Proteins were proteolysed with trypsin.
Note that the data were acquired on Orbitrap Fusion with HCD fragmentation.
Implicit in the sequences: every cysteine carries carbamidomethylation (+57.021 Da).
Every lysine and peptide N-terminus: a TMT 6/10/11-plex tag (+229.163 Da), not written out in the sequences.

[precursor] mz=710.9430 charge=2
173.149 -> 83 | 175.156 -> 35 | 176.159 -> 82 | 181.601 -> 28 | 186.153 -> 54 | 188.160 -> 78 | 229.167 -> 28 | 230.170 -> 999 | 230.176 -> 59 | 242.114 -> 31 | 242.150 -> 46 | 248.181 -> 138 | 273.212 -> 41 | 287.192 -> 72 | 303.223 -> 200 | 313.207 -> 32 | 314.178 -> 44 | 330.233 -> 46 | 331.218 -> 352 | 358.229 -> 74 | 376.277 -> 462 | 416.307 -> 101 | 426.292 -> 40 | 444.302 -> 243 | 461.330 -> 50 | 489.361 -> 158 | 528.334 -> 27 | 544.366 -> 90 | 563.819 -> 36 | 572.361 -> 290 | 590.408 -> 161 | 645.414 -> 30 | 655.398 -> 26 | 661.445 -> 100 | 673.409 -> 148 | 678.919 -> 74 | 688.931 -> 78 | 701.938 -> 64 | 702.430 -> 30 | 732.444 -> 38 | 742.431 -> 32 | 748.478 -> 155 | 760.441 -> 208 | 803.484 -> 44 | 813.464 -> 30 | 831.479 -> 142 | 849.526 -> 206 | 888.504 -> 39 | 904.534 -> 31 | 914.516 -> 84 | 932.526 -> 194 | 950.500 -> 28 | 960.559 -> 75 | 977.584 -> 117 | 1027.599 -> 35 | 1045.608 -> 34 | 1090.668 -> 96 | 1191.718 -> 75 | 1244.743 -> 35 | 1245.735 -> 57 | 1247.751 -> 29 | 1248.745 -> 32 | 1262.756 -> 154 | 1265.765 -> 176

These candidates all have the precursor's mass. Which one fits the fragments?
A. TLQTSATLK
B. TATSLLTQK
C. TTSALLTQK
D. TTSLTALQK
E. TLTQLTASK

Best fit: A
Tally of matched b and y ions: 16 for A, 4 for B, 4 for C, 4 for D and 8 for E.

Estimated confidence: confident, 99%
Fragment matches:
| m/z | ion |
|---|---|
| 230.170 | whole tag |
| 242.150 | int. LQ |
| 303.223 | a1+ |
| 331.218 | b1+ |
| 376.277 | y1+ |
| 416.307 | a2+ |
| 426.292 | b2-H2O+ |
| 444.302 | b2+ |
| 489.361 | y2+ |
| 544.366 | a3+ |
| 572.361 | b3+ |
| 590.408 | y3+ |
| 645.414 | a4+ |
| 655.398 | b4-H2O+ |
| 661.445 | y4+ |
| 673.409 | b4+ |
| 701.938 | p-H2O++ |
| 702.430 | p-NH3++ |
| 732.444 | a5+ |
| 742.431 | b5-H2O+ |
| 748.478 | y5+ |
| 760.441 | b5+ |
| 803.484 | a6+ |
| 813.464 | b6-H2O+ |
| 831.479 | b6+ |
| 849.526 | y6+ |
| 904.534 | a7+ |
| 914.516 | b7-H2O+ |
| 932.526 | b7+ |
| 960.559 | y7-NH3+ |
| 977.584 | y7+ |
| 1027.599 | b8-H2O+ |
| 1045.608 | b8+ |
| 1090.668 | y8+ |